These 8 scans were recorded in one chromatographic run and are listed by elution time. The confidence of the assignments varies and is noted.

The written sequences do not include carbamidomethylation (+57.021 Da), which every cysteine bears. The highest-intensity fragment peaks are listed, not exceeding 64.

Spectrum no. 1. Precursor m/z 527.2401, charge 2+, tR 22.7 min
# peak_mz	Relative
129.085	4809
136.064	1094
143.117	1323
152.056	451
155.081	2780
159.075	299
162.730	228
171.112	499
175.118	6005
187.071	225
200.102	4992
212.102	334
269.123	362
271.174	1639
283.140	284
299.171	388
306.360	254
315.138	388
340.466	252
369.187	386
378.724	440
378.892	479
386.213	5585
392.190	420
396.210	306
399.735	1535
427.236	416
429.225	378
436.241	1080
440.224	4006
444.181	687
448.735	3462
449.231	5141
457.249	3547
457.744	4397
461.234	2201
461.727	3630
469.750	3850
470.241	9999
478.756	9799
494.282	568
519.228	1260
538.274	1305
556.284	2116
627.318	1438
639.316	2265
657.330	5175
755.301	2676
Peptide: AGAVTS[Phospho]TPNR
Estimated confidence: 0.50
Lower-ranked matches: AGAVTST[Phospho]PNR, probability 0.35; AGAVT[Phospho]STPNR, probability 0.15
The doubt is over which residue is modified.
Marked peaks (first sequence): 175.118 = y1 | 386.213 = y3 | 657.330 = y6-H3PO4 | 200.102 = b3 | 755.301 = y6 | 556.284 = y5-H3PO4 | 271.174 = a4 | 299.171 = b4 | 369.187 = y3-NH3

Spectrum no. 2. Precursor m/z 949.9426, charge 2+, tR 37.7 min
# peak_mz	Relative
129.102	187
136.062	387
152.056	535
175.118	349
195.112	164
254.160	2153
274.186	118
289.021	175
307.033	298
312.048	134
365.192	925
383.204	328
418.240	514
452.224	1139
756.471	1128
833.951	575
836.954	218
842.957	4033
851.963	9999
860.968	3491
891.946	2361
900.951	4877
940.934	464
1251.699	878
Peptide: RPES[Phospho]PSEIS[Phospho]PIKGSVR
Estimated confidence: 0.75
Lower-ranked matches: RPES[Phospho]PS[Phospho]EISPIKGSVR, probability 0.15
The doubt is over which residue is modified.
Marked peaks (first sequence): 900.951 = prec-H3PO4(2+) | 254.160 = b2 | 452.224 = b4-H3PO4 | 756.471 = y7 | 365.192 = b3-H2O | 1251.699 = y12-H3PO4 | 418.240 = y4 | 940.934 = prec-H2O(2+) | 175.118 = y1 | 383.204 = b3 | 274.186 = y2

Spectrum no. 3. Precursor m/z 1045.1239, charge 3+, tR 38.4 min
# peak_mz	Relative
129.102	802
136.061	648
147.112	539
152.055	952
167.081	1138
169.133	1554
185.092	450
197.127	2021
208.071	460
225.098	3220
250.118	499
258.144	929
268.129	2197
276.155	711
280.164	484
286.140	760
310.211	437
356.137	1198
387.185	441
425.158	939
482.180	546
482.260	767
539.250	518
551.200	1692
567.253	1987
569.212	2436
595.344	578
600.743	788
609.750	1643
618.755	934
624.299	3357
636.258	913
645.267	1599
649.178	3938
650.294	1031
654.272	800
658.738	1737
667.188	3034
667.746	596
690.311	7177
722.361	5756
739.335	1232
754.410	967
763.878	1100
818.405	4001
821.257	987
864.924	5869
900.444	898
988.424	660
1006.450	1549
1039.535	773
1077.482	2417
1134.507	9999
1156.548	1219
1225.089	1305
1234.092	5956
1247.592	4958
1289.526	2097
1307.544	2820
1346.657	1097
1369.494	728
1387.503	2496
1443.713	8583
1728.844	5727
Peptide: SHMS[Phospho]GSPGPGGSNTAPSTPVIGGSDKPGMEEK
Estimated confidence: 0.75
Lower-ranked matches: SHMSGS[Phospho]PGPGGSNTAPSTPVIGGSDKPGMEEK, probability 0.20
The doubt is over which residue is modified.
Marked peaks (first sequence): 1134.507 = y11 | 1443.713 = y14 | 690.311 = y6 | 1234.092 = y26(2+) | 864.924 = y17(2+) | 722.361 = y14(2+) | 1728.844 = y17 | 1247.592 = y12 | 818.405 = y7 | 649.178 = b6-H2O | 624.299 = y12(2+) | 225.098 = b2 | 667.188 = b6 | 1307.544 = b15-H3PO4 | 1387.503 = b15-H2O | 569.212 = b6-H3PO4 | 1077.482 = y10 | 268.129 = internal PST-H2O | 197.127 = internal PV | 658.738 = b14-H2O(2+) | 169.133 = internal PV-CO | 1225.089 = y26-H2O(2+) | 356.137 = b3 | 167.081 = internal SP-H2O | 763.878 = y15-H2O(2+) | 1346.657 = y13 | 821.257 = b8 | 425.158 = b4-H3PO4 | 618.755 = b14-H3PO4(2+) | 258.144 = y2-H2O | 900.444 = y18(2+) | 129.102 = y1-H2O | 654.272 = b15-H3PO4(2+) | 482.260 = internal PSTPV | 286.140 = internal PST | 276.155 = y2 | 667.746 = b14(2+) | 595.344 = internal PSTPVI | 482.180 = b5-H3PO4 | 147.112 = y1 | 539.250 = y10(2+) | 185.092 = internal SP | 387.185 = y3-H2O | 310.211 = internal PVI

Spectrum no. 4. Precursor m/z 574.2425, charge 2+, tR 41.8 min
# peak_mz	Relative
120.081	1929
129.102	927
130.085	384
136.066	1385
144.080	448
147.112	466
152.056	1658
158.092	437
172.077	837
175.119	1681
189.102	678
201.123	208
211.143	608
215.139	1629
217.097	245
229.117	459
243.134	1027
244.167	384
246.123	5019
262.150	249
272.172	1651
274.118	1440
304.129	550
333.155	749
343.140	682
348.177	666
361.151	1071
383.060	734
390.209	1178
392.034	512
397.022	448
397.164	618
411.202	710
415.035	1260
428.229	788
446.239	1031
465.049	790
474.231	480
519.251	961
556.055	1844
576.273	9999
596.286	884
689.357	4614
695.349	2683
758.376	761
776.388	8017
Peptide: GS[Phospho]FSLGEQSR
Estimated confidence: 0.98
Lower-ranked matches: none
Formula: C44H71N14O20P
Precursor mass error: -0.2 ppm
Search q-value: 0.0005
Marked peaks: 576.273 = y5 | 776.388 = y7 | 689.357 = y6 | 120.081 = F immonium | 175.119 = y1 | 274.118 = b3-H3PO4 | 390.209 = y3 | 361.151 = b4-H3PO4 | 519.251 = y4 | 758.376 = y7-H2O | 474.231 = b5-H3PO4 | 158.092 = y1-NH3 | 262.150 = y2 | 201.123 = internal SL

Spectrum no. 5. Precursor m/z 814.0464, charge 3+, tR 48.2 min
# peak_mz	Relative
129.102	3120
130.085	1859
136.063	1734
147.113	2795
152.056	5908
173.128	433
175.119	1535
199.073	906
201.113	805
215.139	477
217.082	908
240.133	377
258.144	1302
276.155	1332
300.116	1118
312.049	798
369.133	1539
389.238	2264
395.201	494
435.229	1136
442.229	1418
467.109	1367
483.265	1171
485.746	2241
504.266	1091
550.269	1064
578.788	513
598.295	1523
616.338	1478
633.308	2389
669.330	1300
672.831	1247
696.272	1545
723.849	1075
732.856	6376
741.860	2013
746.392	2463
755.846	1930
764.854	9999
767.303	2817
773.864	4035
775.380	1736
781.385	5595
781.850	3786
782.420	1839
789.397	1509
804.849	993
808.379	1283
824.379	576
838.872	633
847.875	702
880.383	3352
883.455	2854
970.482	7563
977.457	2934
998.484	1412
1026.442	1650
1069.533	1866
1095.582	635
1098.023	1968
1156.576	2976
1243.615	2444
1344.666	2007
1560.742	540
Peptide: SLRGS[Phospho]DALSETSSVSHIEDLEK
Estimated confidence: 0.70
Lower-ranked matches: S[Phospho]LRGSDALSETSSVSHIEDLEK, probability 0.30
The doubt is over which residue is modified.
Marked peaks (first sequence): 970.482 = y8 | 781.385 = prec-H3PO4(3+) | 880.383 = b8 | 129.102 = y1-H2O | 1156.576 = y10 | 977.457 = b19-H3PO4(2+) | 883.455 = y7 | 767.303 = b7 | 147.113 = y1 | 746.392 = y6 | 1243.615 = y11 | 633.308 = y5 | 389.238 = y3 | 485.746 = y8(2+) | 1344.666 = y12 | 1069.533 = y9 | 130.085 = y1-NH3 | 782.420 = b8-H3PO4 | 1026.442 = b19(2+) | 696.272 = b6 | 598.295 = b6-H3PO4 | 442.229 = y7(2+) | 998.484 = b10-H3PO4 | 276.155 = y2 | 258.144 = y2-H2O | 669.330 = b7-H3PO4 | 808.379 = prec-NH3(3+) | 672.831 = y12(2+) | 483.265 = b5-H3PO4 | 435.229 = b9-H3PO4(2+) | 504.266 = y4 | 550.269 = b11-H3PO4(2+) | 217.082 = internal SE | 847.875 = b16(2+) | 838.872 = b16-H2O(2+) | 1560.742 = y14 | 578.788 = y10(2+) | 173.128 = a2

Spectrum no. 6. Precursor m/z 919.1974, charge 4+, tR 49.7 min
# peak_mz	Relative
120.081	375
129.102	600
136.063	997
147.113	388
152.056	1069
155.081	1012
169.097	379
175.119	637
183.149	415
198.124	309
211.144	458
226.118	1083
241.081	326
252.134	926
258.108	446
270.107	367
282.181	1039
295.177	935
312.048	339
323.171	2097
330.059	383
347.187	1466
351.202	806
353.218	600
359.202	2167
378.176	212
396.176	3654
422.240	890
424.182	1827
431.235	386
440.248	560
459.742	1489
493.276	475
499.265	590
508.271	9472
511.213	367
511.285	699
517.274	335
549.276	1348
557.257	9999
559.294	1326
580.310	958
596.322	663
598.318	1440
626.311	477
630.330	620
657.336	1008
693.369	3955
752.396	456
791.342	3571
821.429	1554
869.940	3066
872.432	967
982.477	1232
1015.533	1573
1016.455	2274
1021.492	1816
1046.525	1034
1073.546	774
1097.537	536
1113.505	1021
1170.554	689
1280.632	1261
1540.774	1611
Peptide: APLASASPGPGDPSSPLQHPAPLGTQEPPGAPPAS[Phospho]PSR
Estimated confidence: 0.90
Lower-ranked matches: none
Formula: C157H246N45O55P
Precursor mass error: +0.9 ppm
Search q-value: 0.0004
Marked peaks: 557.257 = y11(2+) | 508.271 = y11-H3PO4(2+) | 693.369 = y7-H3PO4 | 396.176 = y7(2+) | 791.342 = y7 | 1016.455 = y10 | 359.202 = y3 | 323.171 = internal PPGA | 424.182 = internal PGPGD | 1021.492 = b12 | 1015.533 = y11-H3PO4 | 821.429 = y9-H3PO4 | 459.742 = y10-H3PO4(2+) | 347.187 = y7-H3PO4(2+) | 598.318 = b7 | 226.118 = internal PGA | 282.181 = b3 | 1113.505 = y11 | 155.081 = internal PG | 580.310 = b7-H2O | 252.134 = internal PGP | 422.240 = b5-H2O | 1073.546 = b23(2+) | 511.285 = b6 | 175.119 = y1 | 353.218 = b4 | 499.265 = y5-H3PO4 | 440.248 = b5 | 626.311 = internal PLGTQE | 493.276 = b6-H2O | 211.144 = internal PL | 752.396 = b9 | 258.108 = internal QE | 183.149 = internal PL-CO | 169.097 = b2 | 270.107 = internal PGD | 517.274 = internal PPGAPP

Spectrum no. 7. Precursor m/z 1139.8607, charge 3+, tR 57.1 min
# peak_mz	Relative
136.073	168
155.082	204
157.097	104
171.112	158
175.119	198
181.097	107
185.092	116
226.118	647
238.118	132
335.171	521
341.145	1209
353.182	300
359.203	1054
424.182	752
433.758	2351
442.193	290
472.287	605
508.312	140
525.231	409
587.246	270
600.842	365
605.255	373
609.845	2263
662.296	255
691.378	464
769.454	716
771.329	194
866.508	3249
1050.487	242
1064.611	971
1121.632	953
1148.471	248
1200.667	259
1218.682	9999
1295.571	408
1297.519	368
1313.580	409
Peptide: TSSDSALHT[Phospho]SVMNPSPQDTYPGPTPPSILPSR
Estimated confidence: 0.30
Lower-ranked matches: TSSDSALHTS[Phospho]VMNPSPQDTYPGPTPPSILPSR, probability 0.25; TSSDS[Phospho]ALHTSVMNPSPQDTYPGPTPPSILPSR, probability 0.10; TSS[Phospho]DSALHTSVMNPSPQDTYPGPTPPSILPSR, probability 0.10; anything else, probability 0.25
The doubt is over which residue is modified.
Marked peaks (first sequence): 1218.682 = y12 | 866.508 = y8 | 433.758 = y8(2+) | 609.845 = y12(2+) | 341.145 = internal PQD | 359.203 = y3 | 1064.611 = y10 | 1121.632 = y11 | 769.454 = y7 | 226.118 = internal PQ | 472.287 = y4 | 691.378 = y13(2+) | 1313.580 = b13-H3PO4 | 525.231 = internal PSPQD | 605.255 = internal PQDTY | 1297.519 = b12 | 600.842 = y12-H2O(2+) | 353.182 = internal PGPT | 442.193 = internal PQDT | 1200.667 = y12-H2O | 662.296 = b7 | 1148.471 = b11-H2O | 155.082 = internal PG | 175.119 = y1 | 136.073 = Y immonium | 508.312 = internal PPSIL | 185.092 = internal PS | 157.097 = internal PS-CO

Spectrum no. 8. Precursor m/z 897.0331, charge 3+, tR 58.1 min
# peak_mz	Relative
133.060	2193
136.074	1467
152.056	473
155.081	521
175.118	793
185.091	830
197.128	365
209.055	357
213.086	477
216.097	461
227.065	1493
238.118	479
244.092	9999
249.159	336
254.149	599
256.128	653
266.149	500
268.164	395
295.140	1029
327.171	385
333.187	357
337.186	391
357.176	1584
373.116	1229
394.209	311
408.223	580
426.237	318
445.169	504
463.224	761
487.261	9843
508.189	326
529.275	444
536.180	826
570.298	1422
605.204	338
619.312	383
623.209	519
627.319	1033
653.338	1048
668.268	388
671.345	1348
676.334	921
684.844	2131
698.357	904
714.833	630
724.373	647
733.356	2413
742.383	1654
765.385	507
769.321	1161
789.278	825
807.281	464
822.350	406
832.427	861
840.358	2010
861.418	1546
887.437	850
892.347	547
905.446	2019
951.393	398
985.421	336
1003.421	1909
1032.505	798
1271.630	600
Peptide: DQLPDCYSTT[Phospho]PGGTLYATT[Phospho]PGGTR
Estimated confidence: 0.55
Lower-ranked matches: DQLPDCYST[Phospho]TPGGTLYATT[Phospho]PGGTR, probability 0.15; DQLPDCYS[Phospho]TTPGGTLYATT[Phospho]PGGTR, probability 0.15
The doubt is over which residue is modified.
Marked peaks (first sequence): 244.092 = b2 | 487.261 = y5 | 905.446 = y9-H3PO4 | 840.358 = y8 | 1003.421 = y9 | 742.383 = y8-H3PO4 | 357.176 = b3 | 227.065 = b2-NH3 | 136.074 = Y immonium | 570.298 = y6-H3PO4 | 671.345 = y7-H3PO4 | 373.116 = internal PDC | 769.321 = y7 | 185.091 = internal PD-CO | 536.180 = internal PDCY | 175.118 = y1 | 714.833 = y14(2+) | 892.347 = b7 | 155.081 = internal PG | 623.209 = internal PDCYS | 213.086 = internal PD | 216.097 = a2 | 822.350 = y8-H2O | 668.268 = y6 | 333.187 = y3

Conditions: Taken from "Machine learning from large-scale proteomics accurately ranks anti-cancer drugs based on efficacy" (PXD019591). The sample material stems from Homo sapiens. Enzymatic digestion was performed using trypsin. Mass spectrometer: Q Exactive Plus.